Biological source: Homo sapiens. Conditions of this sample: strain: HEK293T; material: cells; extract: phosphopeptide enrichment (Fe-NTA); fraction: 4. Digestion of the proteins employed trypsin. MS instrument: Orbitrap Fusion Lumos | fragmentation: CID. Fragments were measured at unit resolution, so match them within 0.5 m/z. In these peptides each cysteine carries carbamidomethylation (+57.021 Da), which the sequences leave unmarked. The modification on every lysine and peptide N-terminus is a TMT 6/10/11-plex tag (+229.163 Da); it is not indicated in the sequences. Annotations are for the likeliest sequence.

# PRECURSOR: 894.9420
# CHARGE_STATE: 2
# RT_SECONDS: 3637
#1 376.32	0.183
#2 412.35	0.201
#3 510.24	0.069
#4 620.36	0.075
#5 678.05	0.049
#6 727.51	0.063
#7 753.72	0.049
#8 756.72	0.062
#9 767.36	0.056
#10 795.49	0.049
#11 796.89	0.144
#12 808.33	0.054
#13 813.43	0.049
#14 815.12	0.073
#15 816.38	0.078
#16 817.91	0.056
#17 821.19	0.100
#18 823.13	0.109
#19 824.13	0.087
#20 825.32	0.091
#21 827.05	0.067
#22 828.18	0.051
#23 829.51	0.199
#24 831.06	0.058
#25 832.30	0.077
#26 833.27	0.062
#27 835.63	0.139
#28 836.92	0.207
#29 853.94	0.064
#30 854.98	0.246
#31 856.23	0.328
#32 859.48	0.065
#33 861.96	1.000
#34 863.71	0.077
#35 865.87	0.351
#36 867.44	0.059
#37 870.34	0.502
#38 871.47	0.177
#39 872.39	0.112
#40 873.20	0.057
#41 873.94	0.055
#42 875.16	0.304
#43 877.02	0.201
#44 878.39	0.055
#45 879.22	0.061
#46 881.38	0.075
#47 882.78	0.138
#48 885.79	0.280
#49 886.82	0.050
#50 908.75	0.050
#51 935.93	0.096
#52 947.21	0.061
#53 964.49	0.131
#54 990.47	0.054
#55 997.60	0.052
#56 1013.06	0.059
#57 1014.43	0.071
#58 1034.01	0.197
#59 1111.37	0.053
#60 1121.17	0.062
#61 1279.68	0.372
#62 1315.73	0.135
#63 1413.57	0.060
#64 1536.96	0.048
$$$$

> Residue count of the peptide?
11 residues long.

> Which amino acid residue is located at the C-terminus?
Lysine (K)

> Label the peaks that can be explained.
y_1 = 376.32; b_2-H3PO4 = 412.35; b_2 = 510.24; y_3 = 620.36; b_5-H3PO4 = 727.51; b_5 = 825.32; y_5-H2O = 859.48; prec-H2O^2+ = 885.79; y_6 = 964.49; y_9 = 1279.68; b_10-H3PO4 = 1315.73; b_10 = 1413.57

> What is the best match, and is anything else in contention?
1) LS(+79.97)PAFSQEEDK (confidence 99%)